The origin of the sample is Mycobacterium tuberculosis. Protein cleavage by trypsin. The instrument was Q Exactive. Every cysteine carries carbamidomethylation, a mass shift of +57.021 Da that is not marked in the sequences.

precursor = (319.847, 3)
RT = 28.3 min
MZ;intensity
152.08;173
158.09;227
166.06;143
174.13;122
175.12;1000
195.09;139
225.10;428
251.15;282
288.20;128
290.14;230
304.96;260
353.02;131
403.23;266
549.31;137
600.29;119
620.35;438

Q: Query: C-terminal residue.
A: Arginine (R).

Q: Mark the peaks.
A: [(175.12, "y1 +R"), (288.20, "y2 +L"), (549.31, "y4 +FN"), (620.35, "y5 +A"), (158.09, "y1-NH3"), (225.10, "internal SH")]

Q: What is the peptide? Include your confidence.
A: ISHAFNLR - 0.98

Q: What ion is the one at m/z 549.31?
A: At m/z 549.31: y4, corresponding to the last 4 residues (FNLR), charge 1+.

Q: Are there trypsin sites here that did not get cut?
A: None were missed.

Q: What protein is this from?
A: Phenolphthiocerol/phthiocerol polyketide synthase subunit E (ppsE, P9WQE1), residues 167 to 174.